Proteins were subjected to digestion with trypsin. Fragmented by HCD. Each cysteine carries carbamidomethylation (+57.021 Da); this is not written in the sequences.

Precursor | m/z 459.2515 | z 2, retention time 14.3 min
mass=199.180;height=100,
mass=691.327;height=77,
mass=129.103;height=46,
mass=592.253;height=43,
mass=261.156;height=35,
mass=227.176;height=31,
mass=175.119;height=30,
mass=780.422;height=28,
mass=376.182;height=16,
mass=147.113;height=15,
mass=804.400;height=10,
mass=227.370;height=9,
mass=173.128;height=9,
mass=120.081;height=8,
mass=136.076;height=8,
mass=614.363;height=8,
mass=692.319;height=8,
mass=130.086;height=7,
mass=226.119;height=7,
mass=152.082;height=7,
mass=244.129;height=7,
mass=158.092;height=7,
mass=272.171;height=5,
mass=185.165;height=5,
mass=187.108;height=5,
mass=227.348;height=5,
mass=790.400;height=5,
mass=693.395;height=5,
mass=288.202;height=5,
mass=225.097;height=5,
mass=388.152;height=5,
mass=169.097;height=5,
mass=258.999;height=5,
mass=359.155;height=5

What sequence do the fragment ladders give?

With a charge of 2+, the precursor at m/z 459.2515 amounts to 916.488 Da as a neutral molecule.

y ladder from the C-terminus, baseline water + proton = 19.018:
y1 147.113: +128.095 = K
y2 261.156: +114.043 = N
y3 376.182: +115.026 = D
y5 592.253: +216.071 = a gap consistent with D + T, or E + S
y6 691.327: +99.074 = V
Subtracting the last y ion from MH+: 226.17 = possibly L/I + L/I

Result: (226.17 Da)V(216.071 Da)DNK, incomplete where a mass is shown.

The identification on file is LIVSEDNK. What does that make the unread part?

The gap of 226.17 is LI, calculated 226.168.
The gap of 216.071 is SE, calculated 216.075.
Calculated mass 916.487 Da; observed 916.488 Da.

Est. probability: 99%
Marked peaks: a2 = 199.180, y6 = 691.327, y1-H2O = 129.103, y5 = 592.253, y2 = 261.156, b2 = 227.176, y3 = 376.182, y1 = 147.113, y1-NH3 = 130.086, y2-NH3 = 244.129, internal VS = 187.108, internal VS-H2O = 169.097, y3-NH3 = 359.155